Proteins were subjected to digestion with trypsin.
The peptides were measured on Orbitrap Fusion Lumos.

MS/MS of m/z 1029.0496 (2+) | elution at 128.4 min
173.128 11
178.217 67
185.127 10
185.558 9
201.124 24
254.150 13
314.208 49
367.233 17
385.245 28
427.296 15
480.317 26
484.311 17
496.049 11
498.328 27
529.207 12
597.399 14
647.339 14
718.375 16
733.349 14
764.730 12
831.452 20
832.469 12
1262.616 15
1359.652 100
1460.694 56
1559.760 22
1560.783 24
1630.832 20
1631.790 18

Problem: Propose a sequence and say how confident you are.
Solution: SLILAVTPANMDLANSDALK
How sure: 99%
Also possible: none

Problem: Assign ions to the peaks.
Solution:
173.128  a2
185.127  int LA
201.124  b2
314.208  b3
385.245  int LAVT
427.296  b4
480.317  b5-H2O
498.328  b5
529.207  int PANMD
597.399  b6
647.339  y6
718.375  y7
831.452  y8
1262.616  y12
1359.652  y13
1460.694  y14
1559.760  y15
1630.832  y16

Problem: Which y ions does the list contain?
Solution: y6, y7, y8, y12, y13, y14, y15 and y16.